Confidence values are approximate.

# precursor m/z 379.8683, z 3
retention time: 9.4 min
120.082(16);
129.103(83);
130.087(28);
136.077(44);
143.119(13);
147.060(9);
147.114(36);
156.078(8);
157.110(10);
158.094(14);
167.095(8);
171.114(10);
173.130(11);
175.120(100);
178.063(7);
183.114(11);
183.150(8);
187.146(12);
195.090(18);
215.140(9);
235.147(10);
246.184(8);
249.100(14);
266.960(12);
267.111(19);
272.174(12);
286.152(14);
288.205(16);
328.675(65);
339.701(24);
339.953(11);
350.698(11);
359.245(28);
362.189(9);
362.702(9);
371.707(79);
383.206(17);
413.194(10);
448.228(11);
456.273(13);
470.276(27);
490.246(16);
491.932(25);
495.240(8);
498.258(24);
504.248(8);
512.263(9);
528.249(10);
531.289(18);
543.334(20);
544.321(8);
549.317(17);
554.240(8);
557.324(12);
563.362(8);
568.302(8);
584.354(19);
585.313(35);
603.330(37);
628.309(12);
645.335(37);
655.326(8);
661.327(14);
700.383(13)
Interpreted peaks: y1 175.120 | y2 288.205 | y3 359.245 | y5 584.354 | y7²⁺ 448.228 | b4 554.240 | y1-H2O 157.110 | y1-NH3 158.094 | y4-NH3 470.276 | y8-NH3²⁺ 504.248 | b3-H2O 362.189 | a2 215.140
Peptide: LEHC(+71.04)PQALR (0.75); or something else (0.25)

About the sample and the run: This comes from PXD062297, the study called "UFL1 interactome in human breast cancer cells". Sample source (organism): Homo sapiens. The sample: strain: MDA-MB-231; material: cells; genotype: stable expression of Flag-UFL1; treatment: MG132; anti-Flag pull-down of Flag-UFL1; time: 6 h MG132; extract: anti-Flag immunoprecipitate, in-gel tryptic digest. Protease: trypsin. Mass spectrometer: Q Exactive. Fragmentation method: HCD.